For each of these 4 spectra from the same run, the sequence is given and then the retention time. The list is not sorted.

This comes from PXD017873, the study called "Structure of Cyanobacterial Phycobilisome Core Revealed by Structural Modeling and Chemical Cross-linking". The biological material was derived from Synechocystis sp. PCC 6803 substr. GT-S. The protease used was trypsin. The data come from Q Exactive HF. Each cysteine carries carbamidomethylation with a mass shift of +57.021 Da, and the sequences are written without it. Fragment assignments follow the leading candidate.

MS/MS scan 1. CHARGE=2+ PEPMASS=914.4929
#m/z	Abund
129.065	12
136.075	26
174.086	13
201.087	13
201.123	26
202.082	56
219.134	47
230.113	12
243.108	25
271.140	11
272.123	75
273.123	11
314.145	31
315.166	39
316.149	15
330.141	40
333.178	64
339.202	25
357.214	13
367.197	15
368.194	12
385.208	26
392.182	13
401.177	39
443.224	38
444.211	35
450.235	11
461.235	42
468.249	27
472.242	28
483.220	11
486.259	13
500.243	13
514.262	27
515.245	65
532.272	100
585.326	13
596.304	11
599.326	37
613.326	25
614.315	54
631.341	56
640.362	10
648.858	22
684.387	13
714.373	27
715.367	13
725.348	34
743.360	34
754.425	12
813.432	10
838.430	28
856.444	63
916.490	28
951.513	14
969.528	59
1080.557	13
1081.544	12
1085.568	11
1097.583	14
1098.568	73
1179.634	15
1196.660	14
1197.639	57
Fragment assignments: 219.134 is y2, 333.178 is y3, 461.235 is y5, 532.272 is y6, 631.341 is y7, 201.087 is b2, 272.123 is b3, 385.208 is b4, 486.259 is b5, 614.315 is b6, 743.360 is b7, 856.444 is b8, 969.528 is b9, 1098.568 is b10, 1197.639 is b11, 201.123 is y2-18, 315.166 is y3-18, 316.149 is y3-17, 443.224 is y5-18, 444.211 is y5-17, 514.262 is y6-18, 515.245 is y6-17, 613.326 is y7-18, 1196.660 is y12-18, 367.197 is b4-18, 468.249 is b5-18, 596.304 is b6-18, 725.348 is b7-18, 838.430 is b8-18, 951.513 is b9-18, 1080.557 is b10-18, 1081.544 is b10-17, 1179.634 is b11-18, 357.214 is a4, 715.367 is a7, 129.065 is int AG, 174.086 is int NS-28, 202.082 is int NS, 230.113 is int TQ, 243.108 is int GAN, 314.145 is int AGAN, 330.141 is int GANS, 472.242 is int ITQE
Best hit: Q[+0.9840]AAITQELLEVVAGANSL
Est. probability: 0.95
Retention time: 93.4 min

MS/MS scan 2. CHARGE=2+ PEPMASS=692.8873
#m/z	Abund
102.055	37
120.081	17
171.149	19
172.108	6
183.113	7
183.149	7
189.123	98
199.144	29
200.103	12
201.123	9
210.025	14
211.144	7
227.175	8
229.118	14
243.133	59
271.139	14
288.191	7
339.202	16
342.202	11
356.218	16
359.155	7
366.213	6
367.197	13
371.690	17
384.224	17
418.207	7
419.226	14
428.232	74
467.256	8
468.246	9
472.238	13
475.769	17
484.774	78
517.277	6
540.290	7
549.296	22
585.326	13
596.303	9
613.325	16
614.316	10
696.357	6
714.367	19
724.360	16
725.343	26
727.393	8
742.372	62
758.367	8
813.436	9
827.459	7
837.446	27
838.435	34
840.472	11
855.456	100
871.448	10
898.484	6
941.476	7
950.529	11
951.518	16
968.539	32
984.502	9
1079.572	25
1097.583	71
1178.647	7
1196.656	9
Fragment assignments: 189.123 is y2, 288.191 is y3, 200.103 is b2, 271.139 is b3, 384.224 is b4, 613.325 is b6, 742.372 is b7, 855.456 is b8, 968.539 is b9, 1097.583 is b10, 1196.656 is b11, 366.213 is b4-18, 367.197 is b4-17, 467.256 is b5-18, 468.246 is b5-17, 596.303 is b6-17, 724.360 is b7-18, 725.343 is b7-17, 837.446 is b8-18, 838.435 is b8-17, 950.529 is b9-18, 951.518 is b9-17, 1079.572 is b10-18, 1178.647 is b11-18, 172.108 is a2, 827.459 is a8, 171.149 is int VV-28, 199.144 is int VV, 201.123 is int EV-28, 227.175 is int LL, 229.118 is int EV, 243.133 is int EL, 342.202 is int LEV, 356.218 is int ELL, 359.155 is int TQE, 472.238 is int ITQE, 102.055 is imm E
Best hit: QAAITQELLEVVA
Est. probability: 0.99
Retention time: 78.0 min

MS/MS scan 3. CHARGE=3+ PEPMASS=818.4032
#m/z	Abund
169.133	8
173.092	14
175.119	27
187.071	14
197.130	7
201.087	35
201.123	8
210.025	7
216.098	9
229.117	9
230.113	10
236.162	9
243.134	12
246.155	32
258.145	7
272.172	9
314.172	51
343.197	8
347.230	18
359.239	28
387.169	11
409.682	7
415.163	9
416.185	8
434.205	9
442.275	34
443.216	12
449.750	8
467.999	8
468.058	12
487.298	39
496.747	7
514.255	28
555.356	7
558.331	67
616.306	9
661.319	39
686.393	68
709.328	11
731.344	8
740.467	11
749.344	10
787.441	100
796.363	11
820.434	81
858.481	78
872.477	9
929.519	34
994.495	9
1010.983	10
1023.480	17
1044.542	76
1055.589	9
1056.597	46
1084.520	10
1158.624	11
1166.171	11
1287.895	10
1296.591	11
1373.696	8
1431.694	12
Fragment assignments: 175.119 is y1, 246.155 is y2, 359.239 is y3, 487.298 is y4, 558.331 is y5, 686.393 is y6, 787.441 is y7, 858.481 is y8, 929.519 is y9, 1044.542 is y10, 201.087 is b2, 314.172 is b3, 443.216 is b4, 514.255 is b5, 661.319 is b6, 1023.480 is b9, 1296.591 is b12, 173.092 is a2, 187.071 is int DA, 201.123 is int DL-28, 216.098 is int SQ, 229.117 is int DL, 230.113 is int TQ, 243.134 is int EL, 434.205 is int AFSQ
Best hit: AELEAFSQFASDLDAATQAQLAR
Est. probability: 0.99
Retention time: 84.0 min

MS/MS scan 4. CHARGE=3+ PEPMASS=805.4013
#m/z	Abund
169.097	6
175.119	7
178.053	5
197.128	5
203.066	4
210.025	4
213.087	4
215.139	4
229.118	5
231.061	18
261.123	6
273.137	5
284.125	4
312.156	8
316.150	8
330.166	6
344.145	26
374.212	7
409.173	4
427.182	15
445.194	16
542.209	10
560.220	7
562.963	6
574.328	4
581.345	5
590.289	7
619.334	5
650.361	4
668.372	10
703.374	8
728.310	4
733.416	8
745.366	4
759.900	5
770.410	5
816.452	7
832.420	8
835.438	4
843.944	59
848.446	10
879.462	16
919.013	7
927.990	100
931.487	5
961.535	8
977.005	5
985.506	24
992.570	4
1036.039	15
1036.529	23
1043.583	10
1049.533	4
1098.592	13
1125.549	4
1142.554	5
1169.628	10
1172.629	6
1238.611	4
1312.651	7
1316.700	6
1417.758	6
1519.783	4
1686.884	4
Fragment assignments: 175.119 is y1, 733.416 is y7, 848.446 is y8, 961.535 is y9, 1098.592 is y10, 1169.628 is y11, 1316.700 is y12, 759.900 is y14^2, 1686.884 is y16, 843.944 is y16^2, 879.462 is y17^2, 927.990 is y18^2, 985.506 is y19^2, 231.061 is b2, 344.145 is b3, 445.194 is b4, 560.220 is b5, 728.310 is b7, 835.438 is y16-17^2, 427.182 is b4-18, 542.209 is b5-18, 203.066 is a2, 316.150 is a3, 169.097 is int PA, 197.128 is int LT-18, 213.087 is int DP, 215.139 is int LT, 229.118 is int DL, 284.125 is int DPA, 312.156 is int DLT-18, 330.166 is int DLT
Best hit: DDLTDPAPATTFAHLDGTTVLSR
Est. probability: 0.99
Retention time: 62.5 min